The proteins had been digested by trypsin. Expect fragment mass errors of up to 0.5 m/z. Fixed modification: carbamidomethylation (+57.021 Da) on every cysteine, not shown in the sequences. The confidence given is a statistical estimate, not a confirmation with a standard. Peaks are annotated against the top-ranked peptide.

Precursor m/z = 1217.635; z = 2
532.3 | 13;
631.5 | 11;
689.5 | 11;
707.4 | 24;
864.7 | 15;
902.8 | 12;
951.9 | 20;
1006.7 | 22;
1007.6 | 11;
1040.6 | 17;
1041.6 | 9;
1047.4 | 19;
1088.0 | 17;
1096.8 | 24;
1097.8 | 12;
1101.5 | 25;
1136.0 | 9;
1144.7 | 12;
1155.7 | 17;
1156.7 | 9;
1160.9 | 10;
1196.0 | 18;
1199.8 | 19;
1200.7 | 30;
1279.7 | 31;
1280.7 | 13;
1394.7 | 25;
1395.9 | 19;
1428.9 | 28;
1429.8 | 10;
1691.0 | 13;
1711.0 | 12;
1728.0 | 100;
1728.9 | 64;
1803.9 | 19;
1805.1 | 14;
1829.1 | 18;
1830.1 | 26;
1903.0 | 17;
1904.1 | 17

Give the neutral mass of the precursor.
First m/z − 1.00728, then × 2: 2433.255 Da.

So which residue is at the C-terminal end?
Lysine, symbol K.

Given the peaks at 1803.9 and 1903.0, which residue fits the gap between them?
The two peaks differ by 99.1; this matches valine (V), residue mass 99.1.

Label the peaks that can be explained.
m/z 532.3: y5
m/z 631.5: y6
m/z 1006.7: y9
m/z 1279.7: y12
m/z 1394.7: y13
m/z 1728.0: y16
m/z 864.7: y16^2
m/z 1829.1: y17
m/z 1047.4: y19^2
m/z 1096.8: y20^2
m/z 1160.9: y21^2
m/z 707.4: b6
m/z 1040.6: b9
m/z 1155.7: b10
m/z 1428.9: b13
m/z 1691.0: b15
m/z 1803.9: b16
m/z 1903.0: b17
m/z 1144.7: b21^2
m/z 689.5: b6-H2O
m/z 1007.6: y9 13C
m/z 1041.6: b9 13C
m/z 1156.7: b10 13C
m/z 1280.7: y12 13C
m/z 1395.9: y13 13C
m/z 1429.8: b13 13C
m/z 1728.9: y16 13C
m/z 1805.1: b16 13C
m/z 1904.1: b17 13C

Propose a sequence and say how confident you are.
NKVTYTPHVDTGDYVIVINASK, very high, 99%

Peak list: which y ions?
y5, y6, y9, y12, y13, y16, y17, y19, y20 and y21.